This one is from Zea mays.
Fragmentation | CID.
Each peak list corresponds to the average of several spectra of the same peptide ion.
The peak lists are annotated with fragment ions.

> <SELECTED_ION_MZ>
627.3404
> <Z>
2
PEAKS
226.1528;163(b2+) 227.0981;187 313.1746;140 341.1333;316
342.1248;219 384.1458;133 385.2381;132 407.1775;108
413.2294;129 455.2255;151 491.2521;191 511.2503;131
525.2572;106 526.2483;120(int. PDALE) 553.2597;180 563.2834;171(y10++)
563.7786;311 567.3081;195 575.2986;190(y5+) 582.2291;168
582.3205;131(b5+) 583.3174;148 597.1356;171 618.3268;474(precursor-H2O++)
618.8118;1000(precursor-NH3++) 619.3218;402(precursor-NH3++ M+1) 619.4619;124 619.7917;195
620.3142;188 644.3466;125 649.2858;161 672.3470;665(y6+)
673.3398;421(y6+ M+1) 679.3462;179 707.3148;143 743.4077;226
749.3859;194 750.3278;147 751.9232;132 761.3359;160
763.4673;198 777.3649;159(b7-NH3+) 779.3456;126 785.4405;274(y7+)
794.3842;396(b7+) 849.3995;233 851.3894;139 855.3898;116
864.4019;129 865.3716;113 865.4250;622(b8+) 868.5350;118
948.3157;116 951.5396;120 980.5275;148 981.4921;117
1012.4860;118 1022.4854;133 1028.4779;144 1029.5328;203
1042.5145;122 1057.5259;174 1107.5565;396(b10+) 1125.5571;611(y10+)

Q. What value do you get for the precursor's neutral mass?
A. The neutral mass is 1252.666 Da, from (m/z − 1.00728) × 2.

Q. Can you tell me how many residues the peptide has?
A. The peptide has 11 residues.

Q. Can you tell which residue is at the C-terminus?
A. Lysine, i.e. K.

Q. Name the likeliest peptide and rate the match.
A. KPENLPDALEK
Confidence in the match: firm, 99%
Other candidates: none found

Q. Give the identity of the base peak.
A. At m/z 618.8118 the ion is precursor-NH3++, which denotes the whole peptide after loss of ammonia.